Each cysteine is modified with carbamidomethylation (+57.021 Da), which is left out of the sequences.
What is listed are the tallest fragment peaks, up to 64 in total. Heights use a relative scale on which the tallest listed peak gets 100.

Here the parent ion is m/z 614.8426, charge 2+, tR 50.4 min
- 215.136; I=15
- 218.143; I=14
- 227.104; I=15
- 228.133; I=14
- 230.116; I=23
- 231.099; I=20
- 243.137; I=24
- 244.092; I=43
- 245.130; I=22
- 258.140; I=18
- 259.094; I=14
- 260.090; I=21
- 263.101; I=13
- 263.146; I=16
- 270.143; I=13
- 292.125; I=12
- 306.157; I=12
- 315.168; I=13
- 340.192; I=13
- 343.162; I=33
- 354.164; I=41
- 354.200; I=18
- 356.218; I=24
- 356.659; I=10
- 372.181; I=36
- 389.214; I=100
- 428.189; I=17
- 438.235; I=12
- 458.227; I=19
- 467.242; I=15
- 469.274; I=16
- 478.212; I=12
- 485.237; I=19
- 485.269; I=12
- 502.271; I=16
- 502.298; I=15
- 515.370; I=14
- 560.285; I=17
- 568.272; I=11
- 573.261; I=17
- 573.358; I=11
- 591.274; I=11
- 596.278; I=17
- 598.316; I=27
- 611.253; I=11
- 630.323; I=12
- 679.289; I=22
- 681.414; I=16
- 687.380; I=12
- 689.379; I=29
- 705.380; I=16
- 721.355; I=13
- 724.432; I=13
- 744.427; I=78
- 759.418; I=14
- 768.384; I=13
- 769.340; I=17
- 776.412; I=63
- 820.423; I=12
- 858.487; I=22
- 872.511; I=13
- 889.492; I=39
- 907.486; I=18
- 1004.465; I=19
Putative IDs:
1. EELIELINQK - probable, 95%
PTMs: none
Theoretical neutral mass: 1227.6711 Da
Precursor error: -0.3 ppm
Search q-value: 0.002
Observed mass: 1227.671 Da
Stretches of unproven order: E5-L6, N8-K10
Labelled peaks:
m/z 389.214: y3+
m/z 744.427: y6+
m/z 354.164: b3-H2O+
m/z 372.181: b3+
m/z 356.218: internal-ELI
m/z 231.099: a2+
m/z 258.140: y2-NH3+
m/z 467.242: b4-H2O+
m/z 502.298: y4+
m/z 259.094: b2+
m/z 485.269: b4+

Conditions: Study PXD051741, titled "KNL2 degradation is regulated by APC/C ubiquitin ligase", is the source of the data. Biological source: Arabidopsis thaliana. The sample: extract: IgG bead affinity purification, in-gel tryptic digest. Protein cleavage by trypsin. Instrument for these spectra: maXis.